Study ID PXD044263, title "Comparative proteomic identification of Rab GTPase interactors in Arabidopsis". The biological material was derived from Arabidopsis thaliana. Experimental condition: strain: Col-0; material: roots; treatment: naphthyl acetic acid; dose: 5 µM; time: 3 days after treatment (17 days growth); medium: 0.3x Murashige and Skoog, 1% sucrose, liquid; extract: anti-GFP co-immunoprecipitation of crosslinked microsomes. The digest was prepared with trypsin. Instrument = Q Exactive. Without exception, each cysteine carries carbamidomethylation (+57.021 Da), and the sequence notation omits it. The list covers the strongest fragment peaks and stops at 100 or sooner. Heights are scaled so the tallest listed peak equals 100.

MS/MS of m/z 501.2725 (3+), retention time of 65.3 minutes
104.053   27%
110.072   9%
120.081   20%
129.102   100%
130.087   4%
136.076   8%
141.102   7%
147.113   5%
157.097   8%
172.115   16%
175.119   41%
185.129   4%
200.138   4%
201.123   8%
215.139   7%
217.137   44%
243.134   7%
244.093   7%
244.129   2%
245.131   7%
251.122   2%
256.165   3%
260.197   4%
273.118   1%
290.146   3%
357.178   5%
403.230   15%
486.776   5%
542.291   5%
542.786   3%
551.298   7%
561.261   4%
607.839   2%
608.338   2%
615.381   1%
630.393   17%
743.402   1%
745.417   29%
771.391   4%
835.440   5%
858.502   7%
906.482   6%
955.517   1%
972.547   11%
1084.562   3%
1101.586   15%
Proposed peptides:
- GVMIENIDKVLDR (99%)
Modifications: none
Chemical formula: C64H112N18O21S
Theoretical neutral mass: 1500.7970 Da
Precursor error: -0.9 ppm
Share of listed intensity explained: 77%
Bonds covered: 10 of 12
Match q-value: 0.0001
Residues the ladder does not order: G1-V2, K9-V10
Peak annotations:
m/z 104.053: imm(M)
m/z 129.102: a2
m/z 157.097: b2
m/z 175.119: y1
m/z 215.139: int(IE-CO)
m/z 217.137: int(MI-CO)
m/z 243.134: int(IE)
m/z 244.093: int(EN)
m/z 244.129: int(DK)
m/z 245.131: int(MI)
m/z 273.118: y2-NH3
m/z 290.146: y2
m/z 357.178: int(IEN)
m/z 403.230: y3
m/z 486.776: y8²⁺
m/z 542.291: y9-H2O²⁺
m/z 542.786: y9-NH3²⁺
m/z 551.298: y9²⁺
m/z 607.839: y10²⁺
m/z 608.338: y10²⁺ isotope
m/z 630.393: y5
m/z 745.417: y6
m/z 858.502: y7
m/z 955.517: y8-NH3
m/z 972.547: y8
m/z 1084.562: y9-NH3
m/z 1101.586: y9